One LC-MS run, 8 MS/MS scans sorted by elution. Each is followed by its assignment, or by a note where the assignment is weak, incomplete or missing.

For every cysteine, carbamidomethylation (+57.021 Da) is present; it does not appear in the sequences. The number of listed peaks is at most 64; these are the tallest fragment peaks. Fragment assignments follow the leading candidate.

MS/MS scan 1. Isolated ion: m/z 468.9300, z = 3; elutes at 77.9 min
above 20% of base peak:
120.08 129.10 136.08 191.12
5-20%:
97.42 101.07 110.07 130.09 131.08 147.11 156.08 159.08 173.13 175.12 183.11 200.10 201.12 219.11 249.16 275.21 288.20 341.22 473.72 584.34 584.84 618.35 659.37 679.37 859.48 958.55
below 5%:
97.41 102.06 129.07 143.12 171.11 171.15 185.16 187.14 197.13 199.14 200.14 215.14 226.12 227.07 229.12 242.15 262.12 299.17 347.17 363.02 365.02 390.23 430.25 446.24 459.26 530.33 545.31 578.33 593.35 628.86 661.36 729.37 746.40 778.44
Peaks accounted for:
147.11 y(1)
275.21 y(2)
390.23 y(3)
618.35 y(5)
746.40 y(6)
859.48 y(7)
430.25 y(7)^2+
958.55 y(8)
593.35 y(10)^2+
628.86 y(11)^2+
219.11 b(2)
347.17 b(3)
446.24 b(4)
545.31 b(5)
129.10 y(1)-H2O
130.09 y(1)-NH3
729.37 y(6)-NH3
584.34 y(10)-H2O^2+
584.84 y(10)-NH3^2+
191.12 a(2)
171.15 int(VV-CO)
199.14 int(VV)
200.10 int(AQ)
201.12 int(DL-CO)
229.12 int(DL)
242.15 int(LQ)
299.17 int(AQV)
341.22 int(VLQ)
101.07 imm(Q)
120.08 imm(F)
Sequence: FAQVVLQDLDKK as its M+1 isotope
Confidence: 0.90
Protein: Heat shock 70 kDa protein 14 (HSPA14, Q0VDF9); Neutral mass: 1403.768 Da (M+1 peak)

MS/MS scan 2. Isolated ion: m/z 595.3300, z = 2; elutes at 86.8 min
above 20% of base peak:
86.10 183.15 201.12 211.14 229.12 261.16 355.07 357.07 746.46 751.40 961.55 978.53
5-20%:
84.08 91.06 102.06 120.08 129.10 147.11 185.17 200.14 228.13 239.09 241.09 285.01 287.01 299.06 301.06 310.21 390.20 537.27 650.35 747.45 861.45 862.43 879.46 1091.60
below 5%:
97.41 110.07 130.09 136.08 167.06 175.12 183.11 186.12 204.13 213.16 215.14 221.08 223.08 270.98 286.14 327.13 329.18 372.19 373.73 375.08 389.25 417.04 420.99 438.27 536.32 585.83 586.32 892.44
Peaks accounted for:
147.11 y(1)
204.13 y(2)
261.16 y(3)
390.20 y(4)
537.27 y(5)
650.35 y(6)
751.40 y(7)
879.46 y(8)
978.53 y(9)
1091.60 y(10)
211.14 b(2)
310.21 b(3)
438.27 b(4)
129.10 y(1)-H2O
130.09 y(1)-NH3
186.12 y(2)-H2O
372.19 y(4)-H2O
861.45 y(8)-H2O
862.43 y(8)-NH3
183.15 a(2)
585.83 precursor-H2O^2+
586.32 precursor-NH3^2+
185.17 int(LV-CO)
200.14 int(VQ-CO)
213.16 int(LV)
215.14 int(TI)
228.13 int(VQ)
329.18 int(VQT)
84.08 imm(K-NH3)
86.10 imm(L/I)
102.06 imm(E)
120.08 imm(F)
Sequence: PLVQTIFEGGK as its M+1 isotope
Confidence: 0.90
Protein: Kinesin-like protein KIF2C (KIF2C, Q99661); Neutral mass: 1188.645 Da (M+1 peak)

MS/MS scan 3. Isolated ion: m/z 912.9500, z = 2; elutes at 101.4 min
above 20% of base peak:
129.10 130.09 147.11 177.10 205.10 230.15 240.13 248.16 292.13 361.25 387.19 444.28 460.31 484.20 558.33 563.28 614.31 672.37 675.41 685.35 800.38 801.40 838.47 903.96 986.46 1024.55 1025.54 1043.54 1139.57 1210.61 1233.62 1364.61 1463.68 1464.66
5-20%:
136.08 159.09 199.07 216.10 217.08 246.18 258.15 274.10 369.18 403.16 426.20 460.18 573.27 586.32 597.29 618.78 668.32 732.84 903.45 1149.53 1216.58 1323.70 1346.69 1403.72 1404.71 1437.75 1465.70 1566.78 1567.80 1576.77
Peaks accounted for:
147.11 y(1)
248.16 y(2)
361.25 y(3)
460.31 y(4)
675.41 y(6)
838.47 y(7)
1024.55 y(8)
1139.57 y(9)
1210.61 y(10)
1323.70 y(11)
1437.75 y(12)
1566.78 y(13)
258.15 b(2)
387.19 b(3)
614.31 b(5)
685.35 b(6)
800.38 b(7)
986.46 b(8)
1149.53 b(9)
618.78 b(10)^2+
1364.61 b(11)
1463.68 b(12)
1576.77 b(13)
129.10 y(1)-H2O
130.09 y(1)-NH3
240.13 b(2)-H2O
369.18 b(3)-H2O
484.20 b(4)-NH3
597.29 b(5)-NH3
668.32 b(6)-NH3
230.15 a(2)
586.32 a(5)
903.96 precursor-NH3^2+
216.10 int(SQ)
136.08 imm(Y)
159.09 imm(W)
Sequence: KEENLADWYSQVITK as its M+1 isotope
Confidence: 0.90
Protein: Bifunctional glutamate/proline--tRNA ligase (EPRS1, P07814); Neutral mass: 1823.885 Da (M+1 peak)

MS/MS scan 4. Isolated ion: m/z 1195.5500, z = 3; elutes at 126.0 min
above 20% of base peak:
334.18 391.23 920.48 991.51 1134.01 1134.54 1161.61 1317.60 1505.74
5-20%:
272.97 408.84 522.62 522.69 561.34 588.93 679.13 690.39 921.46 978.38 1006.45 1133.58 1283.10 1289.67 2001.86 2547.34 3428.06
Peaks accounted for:
391.23 y(3)
561.34 y(5)
690.39 y(6)
920.48 y(8)
991.51 y(9)
1161.61 y(11)
1289.67 y(12)
1505.74 y(14)
1134.01 y(20)^2+
334.18 b(3)
1317.60 b(12)
Sequence: GYILDTDQNPAEPEEYNETDQGIAETEGLFPK as its M+1 isotope
Confidence: 0.90
Protein: Hemogen (HEMGN, Q9BXL5); Neutral mass: 3583.628 Da (M+1 peak)

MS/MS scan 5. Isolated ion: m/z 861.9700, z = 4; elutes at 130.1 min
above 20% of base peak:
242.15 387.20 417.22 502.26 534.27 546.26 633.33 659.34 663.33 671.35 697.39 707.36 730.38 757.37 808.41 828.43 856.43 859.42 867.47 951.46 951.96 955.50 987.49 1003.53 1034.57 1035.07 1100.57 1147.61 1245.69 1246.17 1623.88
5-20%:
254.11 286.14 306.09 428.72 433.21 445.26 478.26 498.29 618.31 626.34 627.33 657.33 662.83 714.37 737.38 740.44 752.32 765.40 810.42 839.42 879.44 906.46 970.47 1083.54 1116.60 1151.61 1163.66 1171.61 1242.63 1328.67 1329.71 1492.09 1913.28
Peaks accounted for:
387.20 y(3)
534.27 y(4)
633.33 y(5)
906.46 y(8)
1003.53 y(9)
502.26 y(9)^2+
1116.60 y(10)
1328.67 y(12)
1623.88 y(15)
1034.57 y(19)^2+
1147.61 y(21)^2+
765.40 y(21)^3+
1245.69 y(23)^2+
242.15 b(2)
757.37 b(7)
856.43 b(8)
955.50 b(9)
1151.61 b(11)
839.42 b(8)-NH3
445.26 int(PPLH)
671.35 int(PEPPLH)
1035.07 y(19)^2+ M+1
Sequence: LQVGCAQVVPVPEPPLHPVVPDLPSSVVFPDR
Confidence: 0.90
Protein: UMP-CMP kinase 2, mitochondrial (CMPK2, Q5EBM0); Neutral mass: 3443.851 Da

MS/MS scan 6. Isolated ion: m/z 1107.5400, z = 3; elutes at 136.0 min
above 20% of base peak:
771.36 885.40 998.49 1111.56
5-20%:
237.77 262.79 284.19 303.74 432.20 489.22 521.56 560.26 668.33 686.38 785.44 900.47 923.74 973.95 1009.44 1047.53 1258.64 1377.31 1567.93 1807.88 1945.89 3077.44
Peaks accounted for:
432.20 y(3)
489.22 y(4)
560.26 y(5)
771.36 y(7)
885.40 y(8)
998.49 y(9)
1111.56 y(10)
1258.64 y(11)
686.38 b(6)
785.44 b(7)
900.47 b(8)
1047.53 b(9)
668.33 int(PINDLD)
Sequence: DKLDTLVDFPINDLDMSEFLINPNAGPCR as its M+1 isotope
Confidence: 0.85
Protein: Ubiquitin carboxyl-terminal hydrolase 15 (USP15, Q9Y4E8); Neutral mass: 3319.598 Da (M+1 peak)

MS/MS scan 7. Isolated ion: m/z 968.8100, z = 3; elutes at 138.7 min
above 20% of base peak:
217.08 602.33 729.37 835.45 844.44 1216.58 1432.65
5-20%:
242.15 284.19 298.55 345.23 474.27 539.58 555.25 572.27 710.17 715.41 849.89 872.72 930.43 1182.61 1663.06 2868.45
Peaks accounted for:
345.23 y(3)
474.27 y(4)
602.33 y(5)
715.41 y(6)
844.44 y(7)
1216.58 y(10)
1432.65 y(12)
217.08 b(2)
572.27 b(6)
555.25 b(6)-NH3
930.43 b(9)-NH3
242.15 int(IQ)
Sequence: SEANAVFDILAVLQ[Deamidated]SEDQEEIQEAVR
Confidence: 0.40
Runners-up: SEAN[Deamidated]AVFDILAVLQSEDQEEIQEAVR (confidence 0.25); SEANAVFDILAVLQSEDQEEIQEAVR as its M+1 isotope (confidence 0.25)
Protein: Nucleolar complex protein 4 homolog (NOC4L, Q9BVI4); Neutral mass: 2903.408 Da

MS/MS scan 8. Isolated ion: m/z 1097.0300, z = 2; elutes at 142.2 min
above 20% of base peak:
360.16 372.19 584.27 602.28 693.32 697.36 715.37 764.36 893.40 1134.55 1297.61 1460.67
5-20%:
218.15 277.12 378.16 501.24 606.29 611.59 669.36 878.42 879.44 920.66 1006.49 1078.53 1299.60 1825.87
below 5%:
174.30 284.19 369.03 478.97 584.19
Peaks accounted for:
218.15 y(2)
606.29 y(5)
693.32 y(6)
764.36 y(7)
893.40 y(8)
1006.49 y(9)
1134.55 y(11)
1297.61 y(12)
1460.67 y(13)
372.19 b(3)-NH3
501.24 b(4)-NH3
602.28 b(5)-NH3
715.37 b(6)-NH3
878.42 b(7)-NH3
277.12 int(FE)
360.16 int(FET-H2O)
378.16 int(FET)
Sequence: QIFETIYYGALEASCDLAK as its M+1 isotope
Confidence: 0.45
Runners-up: Q[Deamidated]IFETIYYGALEASCDLAK (confidence 0.40)
Protein: Ribonucleoside-diphosphate reductase large subunit (RRM1, P23921); Neutral mass: 2192.045 Da (M+1 peak)

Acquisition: Species sampled: Homo sapiens. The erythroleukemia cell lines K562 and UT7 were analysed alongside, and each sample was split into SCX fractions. Enzymatic digestion was performed using trypsin. Method used for fragmentation: HCD.